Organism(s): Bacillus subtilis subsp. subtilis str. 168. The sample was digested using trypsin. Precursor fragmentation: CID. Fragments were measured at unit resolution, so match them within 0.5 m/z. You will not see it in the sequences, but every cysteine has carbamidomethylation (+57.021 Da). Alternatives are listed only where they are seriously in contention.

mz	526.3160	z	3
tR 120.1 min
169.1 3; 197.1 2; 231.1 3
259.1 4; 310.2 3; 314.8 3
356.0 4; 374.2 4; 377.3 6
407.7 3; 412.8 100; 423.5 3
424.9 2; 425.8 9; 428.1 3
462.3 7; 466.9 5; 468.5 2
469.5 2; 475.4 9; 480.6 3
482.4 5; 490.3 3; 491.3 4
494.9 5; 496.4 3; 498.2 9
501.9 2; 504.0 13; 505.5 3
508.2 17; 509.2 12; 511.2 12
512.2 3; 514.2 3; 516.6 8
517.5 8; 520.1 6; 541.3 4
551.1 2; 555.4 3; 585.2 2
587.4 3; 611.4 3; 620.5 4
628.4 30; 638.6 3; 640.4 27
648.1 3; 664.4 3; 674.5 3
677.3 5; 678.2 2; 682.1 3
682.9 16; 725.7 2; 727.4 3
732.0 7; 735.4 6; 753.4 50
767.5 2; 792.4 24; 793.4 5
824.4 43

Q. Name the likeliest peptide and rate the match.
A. IVIADAGLPVPDGVLK
Match probability: 99%

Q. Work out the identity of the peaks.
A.
mz,ion
412.8,y8++
425.8,b9++
475.4,b10++
498.2,y10++
628.4,y6
640.4,b7
682.9,y14++
727.4,y7
753.4,b8
824.4,y8

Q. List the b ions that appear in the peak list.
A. b7, b8, b9 and b10.

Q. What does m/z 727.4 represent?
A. That peak, m/z 727.4, is y7: the last 7 residues (VPDGVLK), charge 1+.

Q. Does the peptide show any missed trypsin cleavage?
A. No.